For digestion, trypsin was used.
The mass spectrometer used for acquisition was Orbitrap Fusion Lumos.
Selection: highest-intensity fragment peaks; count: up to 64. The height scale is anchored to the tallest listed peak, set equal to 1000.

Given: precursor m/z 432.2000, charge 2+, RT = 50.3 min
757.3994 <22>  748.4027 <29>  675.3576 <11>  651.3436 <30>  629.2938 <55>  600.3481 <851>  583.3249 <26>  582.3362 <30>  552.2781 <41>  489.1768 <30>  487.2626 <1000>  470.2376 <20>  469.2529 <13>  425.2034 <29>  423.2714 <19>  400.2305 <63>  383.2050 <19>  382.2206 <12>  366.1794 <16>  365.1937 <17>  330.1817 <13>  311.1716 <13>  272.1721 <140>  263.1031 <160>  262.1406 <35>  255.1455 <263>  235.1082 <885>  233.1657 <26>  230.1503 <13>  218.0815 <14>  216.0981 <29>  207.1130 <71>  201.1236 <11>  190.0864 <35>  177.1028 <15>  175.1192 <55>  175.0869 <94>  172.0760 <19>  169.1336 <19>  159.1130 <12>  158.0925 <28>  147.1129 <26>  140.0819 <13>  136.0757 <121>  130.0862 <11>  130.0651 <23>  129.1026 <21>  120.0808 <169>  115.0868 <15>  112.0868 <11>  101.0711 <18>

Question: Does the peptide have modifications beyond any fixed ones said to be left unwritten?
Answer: No modifications to list.

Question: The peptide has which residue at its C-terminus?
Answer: The residue is lysine (K).

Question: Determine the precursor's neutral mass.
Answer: Using (m/z − 1.00728) × 2, the mass is 862.385 Da.

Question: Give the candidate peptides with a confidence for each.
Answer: AYGFYDK
Match confidence: 0.98

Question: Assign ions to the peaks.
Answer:
- imm F, 120.0808
- y_1-H2O+, 129.1026
- y_1-NH3+, 130.0862
- imm Y, 136.0757
- y_1+, 147.1129
- a_2+, 207.1130
- b_2+, 235.1082
- y_2+, 262.1406
- y_3+, 425.2034
- y_5+, 629.2938

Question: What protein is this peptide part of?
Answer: Uncharacterized protein (g.22117, A0A1B6EJT4, Cuerna arida), residues 92 to 98.

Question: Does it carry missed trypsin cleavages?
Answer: There are none.

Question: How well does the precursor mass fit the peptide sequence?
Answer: Since the calculated m/z is 432.2003, the error works out to -0.8 ppm.

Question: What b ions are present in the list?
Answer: b2.